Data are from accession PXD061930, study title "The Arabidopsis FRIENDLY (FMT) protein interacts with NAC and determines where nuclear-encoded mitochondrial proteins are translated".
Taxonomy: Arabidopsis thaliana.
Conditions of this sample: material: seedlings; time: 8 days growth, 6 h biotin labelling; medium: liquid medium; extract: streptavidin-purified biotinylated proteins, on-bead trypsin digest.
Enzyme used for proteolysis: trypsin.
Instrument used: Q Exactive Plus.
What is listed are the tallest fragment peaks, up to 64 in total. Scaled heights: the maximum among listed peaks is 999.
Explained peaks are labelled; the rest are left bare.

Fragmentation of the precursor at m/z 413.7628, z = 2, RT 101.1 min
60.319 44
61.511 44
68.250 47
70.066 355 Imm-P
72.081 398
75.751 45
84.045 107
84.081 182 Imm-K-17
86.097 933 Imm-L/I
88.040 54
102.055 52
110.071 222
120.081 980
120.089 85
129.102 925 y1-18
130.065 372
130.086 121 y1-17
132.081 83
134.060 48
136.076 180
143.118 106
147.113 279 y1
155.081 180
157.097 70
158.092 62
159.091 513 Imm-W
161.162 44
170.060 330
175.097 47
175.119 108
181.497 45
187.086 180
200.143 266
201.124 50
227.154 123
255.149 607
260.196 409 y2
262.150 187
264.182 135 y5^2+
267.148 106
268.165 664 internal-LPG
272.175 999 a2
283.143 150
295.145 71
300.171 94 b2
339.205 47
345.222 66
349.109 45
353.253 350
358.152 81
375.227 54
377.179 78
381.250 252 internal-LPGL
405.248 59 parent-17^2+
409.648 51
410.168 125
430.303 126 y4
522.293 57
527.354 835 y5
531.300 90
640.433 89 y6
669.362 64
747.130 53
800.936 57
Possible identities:
- WLPGLIK, probability 99%
Formula: C42H67N9O8
Calculated mass: 825.5113 Da
Bonds covered: 5 of 6
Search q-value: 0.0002
Measured neutral mass: 825.511 Da